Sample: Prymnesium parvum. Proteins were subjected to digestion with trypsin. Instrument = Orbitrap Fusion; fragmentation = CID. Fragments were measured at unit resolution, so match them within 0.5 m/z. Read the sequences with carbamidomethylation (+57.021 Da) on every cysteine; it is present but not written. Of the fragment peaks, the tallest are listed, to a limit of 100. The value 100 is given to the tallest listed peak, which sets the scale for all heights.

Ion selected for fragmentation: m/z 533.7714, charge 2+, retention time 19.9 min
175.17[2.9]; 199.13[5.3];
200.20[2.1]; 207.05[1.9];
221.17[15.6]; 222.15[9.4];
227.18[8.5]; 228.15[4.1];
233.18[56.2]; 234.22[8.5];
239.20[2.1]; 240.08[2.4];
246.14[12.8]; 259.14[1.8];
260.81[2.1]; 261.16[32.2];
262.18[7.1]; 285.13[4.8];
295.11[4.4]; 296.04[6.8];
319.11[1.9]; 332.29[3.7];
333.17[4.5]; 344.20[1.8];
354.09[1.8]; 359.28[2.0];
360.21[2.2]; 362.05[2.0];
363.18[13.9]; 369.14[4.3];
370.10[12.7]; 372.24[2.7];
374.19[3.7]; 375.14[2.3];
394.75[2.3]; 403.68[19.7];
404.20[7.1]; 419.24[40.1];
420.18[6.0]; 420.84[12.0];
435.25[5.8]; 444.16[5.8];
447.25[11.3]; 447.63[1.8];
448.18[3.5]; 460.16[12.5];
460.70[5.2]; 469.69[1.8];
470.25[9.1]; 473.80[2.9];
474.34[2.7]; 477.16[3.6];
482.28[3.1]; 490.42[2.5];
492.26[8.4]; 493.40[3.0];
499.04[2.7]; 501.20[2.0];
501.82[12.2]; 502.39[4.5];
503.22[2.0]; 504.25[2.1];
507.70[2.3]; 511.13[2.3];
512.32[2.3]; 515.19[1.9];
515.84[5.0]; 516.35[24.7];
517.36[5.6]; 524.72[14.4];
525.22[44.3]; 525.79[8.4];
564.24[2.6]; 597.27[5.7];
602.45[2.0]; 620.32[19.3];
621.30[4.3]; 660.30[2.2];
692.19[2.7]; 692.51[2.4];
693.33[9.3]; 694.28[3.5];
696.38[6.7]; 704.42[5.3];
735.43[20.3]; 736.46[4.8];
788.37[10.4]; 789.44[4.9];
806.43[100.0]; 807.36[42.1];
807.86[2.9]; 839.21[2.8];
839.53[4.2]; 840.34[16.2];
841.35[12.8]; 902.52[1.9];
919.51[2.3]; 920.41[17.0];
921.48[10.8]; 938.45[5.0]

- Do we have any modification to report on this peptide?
  None.

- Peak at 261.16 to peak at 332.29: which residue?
  Observed 71.13, residue mass 71.04, matched to alanine (A).

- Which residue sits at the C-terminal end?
  Lysine [K].

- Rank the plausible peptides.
  - FLADKETDK | almost certain

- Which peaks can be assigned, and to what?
  233.18 → a(2)
261.16 → b(2)
262.18 → y(2)
332.29 → b(3)
363.18 → y(3)
403.68 → y(7)^2 or b(7)^2
419.24 → a(4)
447.25 → b(4)
460.16 → y(8)^2
492.26 → y(4)
493.40 → y(4) M+1
525.22 → prec-H2O^2
620.32 → y(5)
621.30 → y(5) M+1
704.42 → b(6)
735.43 → y(6)
736.46 → y(6) M+1
788.37 → b(7)-NH3 or y(7)-H2O
806.43 → y(7)
807.36 → y(7) M+1
919.51 → y(8)
920.41 → b(8)
921.48 → b(8) M+1

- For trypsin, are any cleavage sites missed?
  The number of missed sites is 1: after K5.

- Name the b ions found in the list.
  b2, b3, b4, b6 and b8.

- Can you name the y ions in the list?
  y2, y3, y4, y5, y6, y7 and y8.

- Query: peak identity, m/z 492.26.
  m/z 492.26 is assigned as y(4), that is, the last 4 residues (ETDK), charge 1+.